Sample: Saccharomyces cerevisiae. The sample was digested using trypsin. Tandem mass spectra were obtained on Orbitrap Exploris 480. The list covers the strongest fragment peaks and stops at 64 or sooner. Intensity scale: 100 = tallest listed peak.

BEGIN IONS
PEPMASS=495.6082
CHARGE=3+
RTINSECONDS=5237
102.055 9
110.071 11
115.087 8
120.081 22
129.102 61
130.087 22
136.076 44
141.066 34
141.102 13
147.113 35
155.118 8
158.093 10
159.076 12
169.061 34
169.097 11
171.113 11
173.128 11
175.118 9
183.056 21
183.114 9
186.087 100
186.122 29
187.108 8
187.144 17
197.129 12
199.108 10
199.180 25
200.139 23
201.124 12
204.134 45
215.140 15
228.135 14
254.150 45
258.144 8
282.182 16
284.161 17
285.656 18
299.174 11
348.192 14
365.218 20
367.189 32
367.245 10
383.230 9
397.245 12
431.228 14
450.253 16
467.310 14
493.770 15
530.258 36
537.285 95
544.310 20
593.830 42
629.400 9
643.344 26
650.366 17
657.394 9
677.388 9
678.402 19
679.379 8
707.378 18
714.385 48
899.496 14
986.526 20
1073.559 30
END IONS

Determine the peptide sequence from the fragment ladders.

Neutral precursor mass: 1483.803 Da, from m/z 495.6082 at charge 3+.

y series (read from the C-terminus; start 19.018, water plus a proton):
y1 147.113: +128.095 = K
y2 204.134: +57.021 = G
y4 530.258: +326.124 = maybe Y + Y
y5 643.344: +113.086 = L/I
y6 714.385: +71.041 = A
y7 899.496: +185.111 = K(+57.02)
y8 986.526: +87.030 = S
y9 1073.559: +87.033 = S
Gap from the last y ion to MH+: 411.25 = a gap (residues unknown)

b-ion ladder, read starting at the N-terminus, from a single proton (1.007):
b2 186.087: +185.080 = possibly A + N, or G + Q
b3 299.174: +113.087 = L/I

Across the two ladders, b 299.174 to the complement of y 1073.559: 113.08 = L/I

These singly charged ions give only part of the sequence: [185.080 Da]LLSSK[Carbamidomethyl]AL[326.124 Da]GK. L is written for L/I.

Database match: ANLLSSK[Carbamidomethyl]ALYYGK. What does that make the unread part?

185.080 Da is AN, whose residues add up to 185.080.
326.124 Da is YY, whose residues add up to 326.127.
The peptide's calculated mass is 1483.803 Da.

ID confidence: high
Peak labels: y1-H2O 129.102; y1-NH3 130.087; Imm-Y 136.076; y1 147.113; a2 158.093; b2-NH3 169.061; internal-LS-CO 173.128; internal-LS-H2O 183.114; b2 186.087; y2-H2O 186.122; y2-NH3 187.108; internal-NL-CO 200.139; internal-LS 201.124; y2 204.134; internal-NL 228.135; b3 299.174; internal-ALY 348.192; internal-SSK[Carbamidomethyl]A 431.228; y7 2+ 450.253; y8 2+ 493.770; y4 530.258; y9 2+ 537.285; y10 2+ 593.830; y5 643.344; y11 2+ 650.366; y12 2+ 707.378; y6 714.385; y7 899.496; y8 986.526; y9 1073.559